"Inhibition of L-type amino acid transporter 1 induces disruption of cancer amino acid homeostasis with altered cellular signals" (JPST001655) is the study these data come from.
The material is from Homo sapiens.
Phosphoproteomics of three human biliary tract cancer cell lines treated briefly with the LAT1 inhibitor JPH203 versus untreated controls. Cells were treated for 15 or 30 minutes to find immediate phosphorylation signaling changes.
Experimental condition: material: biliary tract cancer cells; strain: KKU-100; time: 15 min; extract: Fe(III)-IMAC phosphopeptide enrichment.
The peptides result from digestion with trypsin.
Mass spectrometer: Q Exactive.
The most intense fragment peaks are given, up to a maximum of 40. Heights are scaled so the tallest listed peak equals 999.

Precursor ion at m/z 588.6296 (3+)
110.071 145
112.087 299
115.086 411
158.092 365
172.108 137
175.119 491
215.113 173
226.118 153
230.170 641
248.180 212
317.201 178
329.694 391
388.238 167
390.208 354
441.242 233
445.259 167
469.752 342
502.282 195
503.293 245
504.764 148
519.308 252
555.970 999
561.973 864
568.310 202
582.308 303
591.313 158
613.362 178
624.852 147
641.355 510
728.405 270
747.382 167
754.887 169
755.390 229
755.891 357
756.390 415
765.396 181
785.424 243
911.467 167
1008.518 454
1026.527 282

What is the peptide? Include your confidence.
(+229.16)-SAGGRPGS(+79.97)GPQLGTGR [99%]

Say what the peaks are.
  112.087 imm(R-NH3)
  158.092 y1-NH3
  175.119 y1
  215.113 y2-NH3
  226.118 int. PQ
  230.170 cleaved tag
  317.201 b1
  329.694 b5^2
  388.238 b2
  390.208 y4
  441.242 b8-H3PO4^2
  445.259 b3
  469.752 b9-H3PO4^2
  502.282 b4
  503.293 y5
  504.764 y11-H3PO4^2
  555.970 prec-H3PO4^3
  582.308 b11-H3PO4^2
  641.355 b5-NH3
  728.405 y7
  785.424 y8
  911.467 y10-H3PO4
  1008.518 y11-H3PO4

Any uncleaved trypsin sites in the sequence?
No missed cleavages.

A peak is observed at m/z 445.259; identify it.
The ion b3 gives the peak at m/z 445.259; it corresponds to the first 3 residues (SAG), charge 1+.

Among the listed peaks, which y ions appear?
y1, y4, y5, y7 and y8.

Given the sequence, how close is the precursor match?
Calculation gives m/z 588.6299, hence an error of -0.5 ppm.